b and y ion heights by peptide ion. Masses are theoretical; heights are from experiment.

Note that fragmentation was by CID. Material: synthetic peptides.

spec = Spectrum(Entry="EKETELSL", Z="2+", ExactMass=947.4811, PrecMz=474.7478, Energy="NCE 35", mz=np.array([219.134, 332.218, 409.201, 730.362, 817.394, 461.261, 617.278, 691.351, 562.308, 488.235, 387.187, 365.685, 410.227, 258.145]), intensity=np.array([100, 54, 28, 26, 24, 20, 16, 16, 8, 6, 5, 4, 4, 2]), annotation=["y2", "y3", "b7^2+", "b6", "b7", "y4", "b5", "y6", "y5", "b4", "b3", "b6^2+", "y7^2+", "b2"])

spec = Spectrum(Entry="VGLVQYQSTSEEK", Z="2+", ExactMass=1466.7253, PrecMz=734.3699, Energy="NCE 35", mz=np.array([1099.490, 971.432, 680.310, 808.368, 1198.559, 660.372, 270.181, 492.230, 788.430, 369.250, 593.278, 599.783, 497.308, 656.325, 1192.584, 550.249, 875.462, 976.510, 1321.627, 405.198, 684.836, 1063.542, 276.155, 1368.664, 1311.643]), intensity=np.array([100, 89, 40, 38, 27, 20, 17, 17, 16, 15, 13, 13, 12, 10, 7, 5, 5, 5, 5, 4, 4, 4, 3, 2, 1]), annotation=["y9", "y8", "y6", "y7", "y10", "b6", "b3", "y4", "b7", "b4", "y5", "y10^2+", "b5", "y11^2+", "b11", "y9^2+", "b8", "b9", "b12", "y3", "y12^2+", "b10", "y2", "y12", "y11"])

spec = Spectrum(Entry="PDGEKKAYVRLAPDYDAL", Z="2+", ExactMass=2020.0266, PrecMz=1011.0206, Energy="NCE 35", mz=np.array([904.981, 909.955, 1328.732, 770.910, 945.473, 1366.700, 693.309, 1295.663, 1494.795, 988.510, 664.870, 1132.600, 852.441, 1033.531, 889.441, 764.346, 811.949, 726.378, 1257.695, 655.341, 962.494, 1144.611, 399.151, 527.246, 1540.812, 747.901, 877.430, 713.396, 1622.890, 494.759, 876.470, 481.229, 517.269, 596.256]), intensity=np.array([100, 91, 69, 60, 54, 45, 43, 24, 24, 22, 17, 17, 16, 16, 13, 12, 12, 11, 11, 9, 9, 8, 7, 7, 7, 6, 5, 4, 4, 3, 3, 2, 1, 1]), annotation=["y16^2+", "b16^2+", "b12", "b14^2+", "b17^2+", "y12", "y6", "y11", "y13", "b9", "b12^2+", "y10", "b15^2+", "y9", "b8", "y7", "y14^2+", "b7", "b11", "b6", "y17^2+", "b10", "b4", "b5", "b14", "y13^2+", "y8", "b13^2+", "y14", "b9^2+", "y15^2+", "y4", "y9^2+", "y5"])

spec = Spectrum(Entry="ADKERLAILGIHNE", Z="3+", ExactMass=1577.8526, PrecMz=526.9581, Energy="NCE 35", mz=np.array([569.268, 505.803, 682.352, 449.261, 512.246, 659.385, 632.854, 399.162, 696.902, 716.407, 392.719, 795.436, 897.515, 262.103, 590.856, 784.431, 341.680, 357.201, 534.314, 568.333, 713.394, 444.209, 754.415, 187.071, 490.282, 866.473, 300.659, 398.222, 433.740, 600.310, 1180.705, 285.138, 315.166, 1010.599, 1067.621, 200.085]), intensity=np.array([100, 84, 75, 65, 63, 55, 41, 28, 27, 26, 22, 22, 20, 18, 16, 16, 15, 11, 10, 10, 10, 9, 9, 7, 5, 5, 4, 4, 4, 4, 4, 3, 3, 2, 2, 1]), annotation=["y5", "b9^2+", "y6", "b8^2+", "y4", "b12^2+", "y11^2+", "y3", "y12^2+", "b13^2+", "b7^2+", "y7", "b8", "y2", "b11^2+", "b7", "y6^2+", "b6^2+", "b10^2+", "y10^2+", "b6", "b4", "y13^2+", "b2", "y9^2+", "y8", "b5^2+", "y7^2+", "y8^2+", "b5", "b11", "y5^2+", "b3", "b9", "b10", "y3^2+"])

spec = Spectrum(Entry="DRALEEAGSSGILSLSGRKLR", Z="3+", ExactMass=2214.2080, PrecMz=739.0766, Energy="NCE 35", mz=np.array([972.547, 751.444, 1021.055, 880.487, 815.965, 716.453, 937.029, 964.513, 714.342, 1073.486, 585.299, 842.400, 900.466, 1029.653, 1186.570, 600.383, 687.415, 793.905, 916.569, 929.432, 416.298, 515.330, 643.899]), intensity=np.array([100, 56, 56, 50, 44, 37, 37, 37, 31, 31, 25, 25, 25, 25, 19, 12, 12, 12, 12, 12, 6, 6, 6]), annotation=["y19^2+", "y15^2+", "b20^2+", "y17^2+", "y16^2+", "y6", "y18^2+", "b19^2+", "b6", "b11", "b5", "b8", "b18^2+", "y9", "b12", "y11^2+", "y13^2+", "b16^2+", "y8", "b9", "y3", "y9^2+", "y12^2+"])

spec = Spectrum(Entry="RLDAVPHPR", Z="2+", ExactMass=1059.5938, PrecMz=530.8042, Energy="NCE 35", mz=np.array([676.389, 385.219, 396.212, 395.222, 456.257, 555.325, 789.437, 506.283, 175.119, 452.754, 272.172, 303.180, 904.500, 791.416, 338.698, 443.748, 270.192, 409.231, 605.352, 886.489, 228.632, 652.378, 278.166, 326.692]), intensity=np.array([100, 94, 81, 77, 55, 52, 52, 48, 42, 32, 26, 26, 23, 19, 16, 16, 13, 13, 13, 13, 10, 10, 6, 6]), annotation=["y6", "b3", "y7^2+", "b7^2+", "b4", "b5", "b7", "y4", "y1", "y8^2+", "y2", "y5^2+", "y8", "y7", "y6^2+", "b8^2+", "b2", "y3", "y5", "b8", "b4^2+", "b6", "b5^2+", "b6^2+"])

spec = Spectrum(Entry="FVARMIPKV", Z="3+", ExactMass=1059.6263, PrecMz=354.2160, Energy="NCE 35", mz=np.array([407.752, 408.233, 457.286, 247.144, 343.234, 118.086, 472.281, 372.233, 303.165, 474.282, 605.323, 718.407]), intensity=np.array([100, 39, 27, 13, 13, 5, 3, 2, 1, 1, 1, 1]), annotation=["y7^2+", "b7^2+", "y8^2+", "b2", "y3", "y1", "b8^2+", "y6^2+", "b5^2+", "b4", "b5", "b6"])

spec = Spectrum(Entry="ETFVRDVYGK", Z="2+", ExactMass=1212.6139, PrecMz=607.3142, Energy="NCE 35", mz=np.array([542.793, 466.266, 748.362, 1010.494, 1067.516, 492.269, 847.431, 367.198, 204.134, 378.166, 534.261, 581.293, 836.462, 983.531, 418.735, 737.394, 1084.579, 477.234, 505.751, 633.336]), intensity=np.array([100, 62, 62, 54, 50, 42, 38, 29, 17, 17, 17, 17, 17, 17, 12, 12, 12, 8, 8, 8]), annotation=["y9^2+", "y4", "b6", "b8", "b9", "y8^2+", "b7", "y3", "y2", "b3", "b9^2+", "y5", "y7", "y8", "y7^2+", "y6", "y9", "b4", "b8^2+", "b5"])

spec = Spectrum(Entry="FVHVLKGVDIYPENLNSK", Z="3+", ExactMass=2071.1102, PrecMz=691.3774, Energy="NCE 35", mz=np.array([801.410, 636.361, 401.209, 844.965, 913.494, 964.473, 554.829, 674.841, 482.740, 483.271, 795.430, 384.203, 498.287, 1271.715, 684.887, 1108.651, 596.355, 575.315, 880.540, 724.450, 1077.557, 704.357, 963.510, 995.567, 539.282, 646.330, 738.888, 862.972, 362.729, 440.774, 461.272, 749.409, 1192.584, 348.188, 781.472]), intensity=np.array([100, 74, 35, 22, 21, 21, 20, 12, 11, 11, 11, 9, 9, 9, 8, 8, 7, 6, 6, 5, 5, 4, 4, 4, 3, 3, 3, 3, 2, 2, 2, 2, 2, 1, 1]), annotation=["y7", "b11^2+", "y7^2+", "y15^2+", "y16^2+", "y8", "b10^2+", "y12^2+", "y8^2+", "b4", "y14^2+", "b3", "b9^2+", "b11", "b12^2+", "b10", "b5", "y5", "b8", "b6", "y9", "y6", "b17^2+", "b9", "y9^2+", "y11^2+", "y13^2+", "b15^2+", "b6^2+", "b8^2+", "y4", "b13^2+", "y10", "y3", "b7"])

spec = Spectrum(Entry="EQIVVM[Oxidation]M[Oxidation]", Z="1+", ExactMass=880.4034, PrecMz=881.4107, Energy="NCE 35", mz=np.array([716.365, 412.157, 511.225, 313.089, 624.310, 569.329, 470.261, 258.108, 371.193]), intensity=np.array([100, 69, 43, 40, 30, 18, 7, 2, 2]), annotation=["b6", "y3", "y4", "y2", "y5", "b5", "b4", "b2", "b3"])

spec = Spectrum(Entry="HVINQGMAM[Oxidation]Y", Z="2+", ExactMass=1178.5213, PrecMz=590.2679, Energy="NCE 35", mz=np.array([499.731, 780.382, 851.419, 400.154, 426.213, 329.117, 830.317, 998.455, 350.219, 464.262, 649.342, 716.274, 390.695, 182.081, 237.135, 531.194]), intensity=np.array([100, 46, 40, 30, 30, 24, 20, 17, 16, 9, 8, 8, 6, 4, 4, 4]), annotation=["b9^2+", "b7", "b8", "y3", "b8^2+", "y2", "y7", "b9", "b3", "b4", "b6", "y6", "b7^2+", "y1", "b2", "y4"])

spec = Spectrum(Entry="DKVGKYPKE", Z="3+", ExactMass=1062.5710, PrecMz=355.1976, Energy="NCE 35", mz=np.array([373.208, 346.192, 268.639, 458.766, 332.687, 410.732, 474.779, 528.314, 148.060, 343.198, 536.271, 244.129, 264.661, 276.155, 187.108, 394.719, 400.219]), intensity=np.array([100, 96, 75, 50, 38, 38, 33, 33, 21, 21, 21, 17, 12, 12, 8, 8, 8]), annotation=["y3", "b6^2+", "y4^2+", "b8^2+", "y5^2+", "y7^2+", "y8^2+", "b5", "y1", "b3", "y4", "b2", "b5^2+", "y2", "y3^2+", "b7^2+", "b4"])